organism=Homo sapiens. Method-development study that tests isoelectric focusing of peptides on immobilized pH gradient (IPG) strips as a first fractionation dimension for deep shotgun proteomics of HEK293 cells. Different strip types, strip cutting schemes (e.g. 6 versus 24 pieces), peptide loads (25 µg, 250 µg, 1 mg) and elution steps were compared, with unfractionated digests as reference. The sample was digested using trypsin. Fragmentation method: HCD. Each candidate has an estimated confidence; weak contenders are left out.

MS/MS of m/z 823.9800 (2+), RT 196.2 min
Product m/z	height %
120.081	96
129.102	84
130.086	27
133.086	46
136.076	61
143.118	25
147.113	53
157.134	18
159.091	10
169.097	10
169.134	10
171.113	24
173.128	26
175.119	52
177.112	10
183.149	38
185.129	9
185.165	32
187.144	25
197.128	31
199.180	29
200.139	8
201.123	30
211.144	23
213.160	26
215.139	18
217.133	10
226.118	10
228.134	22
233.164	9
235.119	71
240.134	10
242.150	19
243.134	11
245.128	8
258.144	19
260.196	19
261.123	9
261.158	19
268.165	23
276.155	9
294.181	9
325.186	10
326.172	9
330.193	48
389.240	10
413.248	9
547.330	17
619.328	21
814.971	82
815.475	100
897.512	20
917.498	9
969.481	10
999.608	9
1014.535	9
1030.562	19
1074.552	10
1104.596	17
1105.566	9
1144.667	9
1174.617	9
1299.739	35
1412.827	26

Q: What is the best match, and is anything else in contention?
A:
1. HPIGVLLNAITELQ(deam)K (confidence 90%)

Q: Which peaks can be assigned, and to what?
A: 147.113 [y1], 276.155 [y2], 389.240 [y3], 619.328 [y5], 917.498 [y8], 1030.562 [y9], 1299.739 [y12], 1412.827 [y13], 235.119 [b2], 129.102 [y1-18], 130.086 [y1-17], 258.144 [y2-18], 330.193 [b3-18], 814.971 [prec-18^2+], 815.475 [prec-17^2+], 268.165 [int(PIG)]

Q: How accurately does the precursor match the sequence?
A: theoretical_mz=823.9774; error=+3.1 ppm.